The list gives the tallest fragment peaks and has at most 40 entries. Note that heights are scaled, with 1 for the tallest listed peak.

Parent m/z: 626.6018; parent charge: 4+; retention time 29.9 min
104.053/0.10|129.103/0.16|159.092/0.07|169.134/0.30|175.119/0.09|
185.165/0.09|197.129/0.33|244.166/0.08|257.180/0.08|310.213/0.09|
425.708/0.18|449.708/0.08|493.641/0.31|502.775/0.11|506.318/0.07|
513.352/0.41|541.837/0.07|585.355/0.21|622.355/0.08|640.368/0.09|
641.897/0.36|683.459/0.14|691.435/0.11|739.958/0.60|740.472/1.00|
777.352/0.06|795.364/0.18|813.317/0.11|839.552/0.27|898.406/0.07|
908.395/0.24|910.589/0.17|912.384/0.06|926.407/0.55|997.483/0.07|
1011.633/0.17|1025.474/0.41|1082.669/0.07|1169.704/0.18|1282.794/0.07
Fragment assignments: 175.119: y1, 513.352: y4, 257.180: y4²⁺, 683.459: y6, 740.472: y7, 839.552: y8, 910.589: y9, 1011.633: y10, 506.318: y10²⁺, 1082.669: y11, 541.837: y11²⁺, 1169.704: y12, 585.355: y12²⁺, 1282.794: y13, 641.897: y13²⁺, 691.435: y14²⁺, 739.958: y15²⁺, 493.641: y15³⁺, 795.364: b8, 926.407: b9, 1025.474: b10, 777.352: b8-H2O, 908.395: b9-H2O, 185.165: a2, 898.406: a9, 997.483: a10, 169.134: internal VP-CO, 197.129: internal VP, 310.213: internal PVI, 104.053: M immonium
Proposed peptide: IVGEHGDSMVPVISATAVGGIPIKR (near certain, 99%)
Molecular formula: C110H187N31O33S
Error: +6.1 ppm
Matched intensity: 87%
Cleavages seen: 14 of 24
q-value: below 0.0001
Neutral mass: 2502.378 Da
Order not fixed by the main ion series: I1-S8, G20-I21, P22-K24

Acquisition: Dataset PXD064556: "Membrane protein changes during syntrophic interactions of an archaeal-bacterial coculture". Species listed for the study: Nitratidesulfovibrio vulgaris str. Hildenborough and Methanococcus maripaludis S2. Sample details: treatment: monoculture; material: whole cells; medium: CCMA medium, anaerobic, 37 °C; time: stationary phase. The proteins had been digested by trypsin. Fragmentation: HCD; instrument: Orbitrap Exploris 480.